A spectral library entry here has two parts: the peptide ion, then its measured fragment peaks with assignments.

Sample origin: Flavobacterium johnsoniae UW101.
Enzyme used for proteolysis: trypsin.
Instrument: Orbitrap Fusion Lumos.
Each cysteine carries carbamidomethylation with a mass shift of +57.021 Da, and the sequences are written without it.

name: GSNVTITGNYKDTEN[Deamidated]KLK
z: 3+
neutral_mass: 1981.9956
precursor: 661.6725
masses: [186.1232,187.1437,201.1232,202.0820,214.1185,215.1388,223.1073,231.1084,241.0927,242.1854,244.1289,259.1034,260.1967,273.1187,312.1667,313.1505,330.1772,340.1623,358.1718,370.2820,388.2918,415.2085,424.1833,436.1839,459.2197,485.3090,503.3193,589.2477,647.3297,653.8179,655.8327,656.0020,697.3514,697.8495,706.3566,733.4080,740.8726,753.8929,762.8987,804.4161,804.9178,813.4225,848.4353,854.4553,859.4893,862.9575,893.4326,909.4521,911.4617,919.9781,923.3741,976.5303,1024.4241,1051.4684,1123.5331,1137.5111,1139.5936,1152.5121,1238.5514,1253.6392,1265.5974,1310.6602,1394.6841,1411.7061]
heights: [0.22,0.33,0.06,0.06,0.09,0.13,0.10,0.06,0.11,0.08,0.07,0.41,0.26,0.05,0.08,0.09,0.29,0.05,0.16,0.05,0.33,0.14,0.07,0.06,0.08,0.06,0.17,0.06,0.05,0.06,0.25,0.05,0.12,0.16,0.72,0.20,0.06,0.08,0.42,0.16,0.19,1.00,0.27,0.05,0.06,0.17,0.09,0.20,0.05,0.08,0.05,0.20,0.11,0.06,0.05,0.05,0.10,0.09,0.13,0.05,0.08,0.14,0.05,0.25]
assignment: ["NV-CO internal","TI-CO internal","VT internal","SN internal","NV internal","TI internal",null,"a3","b3-H2O","y2-H2O","KD internal","b3","y2","TGN internal",null,null,"a4","b4-H2O","b4","y3-H2O","y3",null,null,"TGNY internal","b5","y4-H2O","y4",null,null,null,"y11(2+)","parent-NH3(3+)","y12-H2O(2+)","y12-NH3(2+)","y12(2+)","y6",null,"y13-H2O(2+)","y13(2+)","y14-H2O(2+)","y14-H2O(2+) M+1","y14(2+)","y7",null,null,"y15(2+)",null,null,"y16-NH3(2+)","y16(2+)",null,"y8",null,null,null,null,"y9",null,null,"y10",null,"y11","y12-NH3","y12"]
Match probability: 99%

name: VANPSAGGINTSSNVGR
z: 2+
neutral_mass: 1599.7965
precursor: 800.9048
masses: [143.1175,157.0968,159.5119,167.0813,171.0761,171.1124,175.1183,184.1083,185.0919,186.0873,188.1028,212.1028,216.0972,219.2858,232.1400,238.1186,240.1339,256.1289,264.0983,265.0816,281.1239,285.1556,291.4622,310.7917,311.1343,313.1498,331.1157,331.2087,335.1355,352.1611,370.1729,386.2030,445.2508,452.2138,455.2610,467.1905,483.2565,485.0654,486.6507,532.2821,597.3004,619.3157,639.3721,649.8245,658.8311,720.3629,817.3889,834.4055,947.4919,979.7346,1004.5106,1044.5096,1061.5327,1115.5510,1132.5691,1201.5894,1207.5615,1219.6012,1299.6309,1316.6536,1385.6458,1430.7010,1442.6769,1512.7048]
heights: [0.07,0.04,0.03,0.06,0.03,0.17,0.04,0.03,0.07,0.03,0.03,0.04,0.03,0.03,0.10,0.12,0.03,0.04,0.04,0.04,0.06,0.19,0.03,0.03,0.03,0.04,0.03,0.03,0.03,0.06,0.05,0.03,0.03,0.05,0.06,0.03,0.05,0.03,0.03,0.07,0.04,0.17,0.03,0.06,0.52,0.17,0.06,0.60,0.15,0.03,0.31,0.05,1.00,0.03,0.49,0.05,0.04,0.29,0.05,0.67,0.03,0.04,0.03,0.07]
assignment: ["a2","VG internal",null,"PS-H2O internal",null,"b2","y1","NP-CO internal","PS internal","AN internal","NT-CO internal","NP internal","NT internal",null,"y2","PSA-H2O internal",null,"PSA internal",null,null,null,"b3",null,null,null,"PSAG internal",null,"y3",null,null,"ANPS internal","GINT internal","y4","b5-NH3",null,null,"PSAGGI internal",null,null,"y5","b7","y6",null,"y14-H2O(2+)","y14(2+)","y7",null,"y8","y9",null,"y10","y11-NH3","y11","y12-NH3","y12","y13-H2O",null,"y13","y14-NH3","y14",null,"y15",null,null]
Match probability: 99%

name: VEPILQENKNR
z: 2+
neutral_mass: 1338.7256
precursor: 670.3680
masses: [129.1016,130.0858,135.9696,140.1336,141.1015,147.1122,152.0064,161.2311,163.0087,175.1186,178.2102,183.1120,183.1486,190.4675,198.3972,199.9642,201.1228,211.1435,229.1176,237.0642,242.1494,289.1613,303.2020,303.9611,324.2276,326.1703,346.6132,417.2567,451.2458,452.2851,507.7883,531.2993,547.8010,556.3137,611.8307,612.3330,660.3407,666.3154,770.3862,771.3734,788.3990,884.4569,901.4826,1014.5673,1095.5955,1111.6179,1111.7400]
heights: [0.05,0.02,0.01,0.01,0.03,0.03,0.01,0.02,0.01,0.03,0.03,0.02,0.27,0.01,0.01,0.02,0.18,0.22,0.15,0.02,0.02,0.06,0.02,0.02,0.05,0.03,0.02,0.03,0.13,0.02,0.04,0.09,0.08,1.00,0.05,0.05,0.15,0.02,0.03,0.05,0.34,0.06,0.58,0.10,0.02,0.40,0.01]
assignment: [null,null,null,null,null,null,null,null,null,"y1",null,null,"PI-CO internal",null,null,null,"a2","PI internal","b2",null,"LQ internal","y2",null,null,"PIL internal","b3",null,"y3","y7(2+)","PILQ internal","y8(2+)","y4","y9-NH3(2+)","y9(2+)","y10-H2O(2+)","y10-H2O(2+) M+1","y5",null,"y6-H2O","y6-NH3","y6","y7-NH3","y7","y8",null,"y9",null]
Match probability: 99%